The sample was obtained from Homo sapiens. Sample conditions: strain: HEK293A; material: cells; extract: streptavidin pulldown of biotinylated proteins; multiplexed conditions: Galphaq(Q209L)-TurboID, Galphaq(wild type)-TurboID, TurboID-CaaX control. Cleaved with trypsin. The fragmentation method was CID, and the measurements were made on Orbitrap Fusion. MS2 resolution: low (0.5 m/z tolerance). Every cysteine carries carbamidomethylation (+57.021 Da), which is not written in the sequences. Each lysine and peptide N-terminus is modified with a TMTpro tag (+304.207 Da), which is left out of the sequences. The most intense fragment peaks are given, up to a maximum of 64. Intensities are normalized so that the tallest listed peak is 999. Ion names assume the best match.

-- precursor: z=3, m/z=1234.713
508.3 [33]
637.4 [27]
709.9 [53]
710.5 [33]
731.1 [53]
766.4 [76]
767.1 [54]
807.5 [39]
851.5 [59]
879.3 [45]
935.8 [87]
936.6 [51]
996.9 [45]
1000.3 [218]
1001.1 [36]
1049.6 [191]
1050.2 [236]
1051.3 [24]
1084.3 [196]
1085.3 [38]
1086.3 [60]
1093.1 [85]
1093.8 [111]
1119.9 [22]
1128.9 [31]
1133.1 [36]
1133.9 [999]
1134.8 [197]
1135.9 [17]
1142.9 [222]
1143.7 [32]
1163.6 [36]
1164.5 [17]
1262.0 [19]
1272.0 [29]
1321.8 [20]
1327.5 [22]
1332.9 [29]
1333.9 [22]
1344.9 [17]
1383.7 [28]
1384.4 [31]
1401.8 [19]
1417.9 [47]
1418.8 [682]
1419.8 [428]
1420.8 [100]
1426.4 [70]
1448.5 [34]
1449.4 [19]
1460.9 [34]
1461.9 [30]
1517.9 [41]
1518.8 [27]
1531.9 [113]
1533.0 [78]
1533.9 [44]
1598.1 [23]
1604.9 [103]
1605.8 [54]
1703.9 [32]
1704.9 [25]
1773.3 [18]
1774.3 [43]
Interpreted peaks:
508.3,y2 +GK
637.4,y3 +E
807.5,y5 +GL
1049.6,y7 +IE
1163.6,y8 +N
1321.8,y10 +SA
1418.8,y11 +P
709.9,y11++
1517.9,y12 +V
1604.9,y13 +S
1703.9,y14 +V
1086.3,y18++
1426.4,y25++
851.5,b3 +GGK
1332.9,b8
1460.9,b9 +Q
731.1,b9++
1531.9,b10 +A
766.4,b10++
935.8,b13++ +PQL
1000.3,b14++ +E
1093.1,b16++ +VS
1142.9,b17++ +V
1448.5,b23++
1598.1,b26++ +GLE
1084.3,b16-H2O++
1133.9,b17-H2O++
1164.5,y8 isotope
1333.9,b8 isotope
1419.8,y11 isotope
1461.9,b9 isotope
1518.8,y12 isotope
1533.0,b10 isotope
1605.8,y13 isotope
1704.9,y14 isotope
Assignment: GGKPGLTIQAPQLEVSVPSANIEGLEGK
Conf.: 0.99
Chemical formula: C146[13C]21H280N36[15N]6O50
Explained intensity: 75%
Cleavages seen: 15 of 27
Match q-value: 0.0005
From protein: Neuroblast differentiation-associated protein AHNAK (AHNAK, Q09666)
Measured neutral mass: 3701.117 Da
Residues the ladder does not order: G1-K3, P4-I8, P11-L13, S19-A20, I22-E23, G24-L25, G27-K28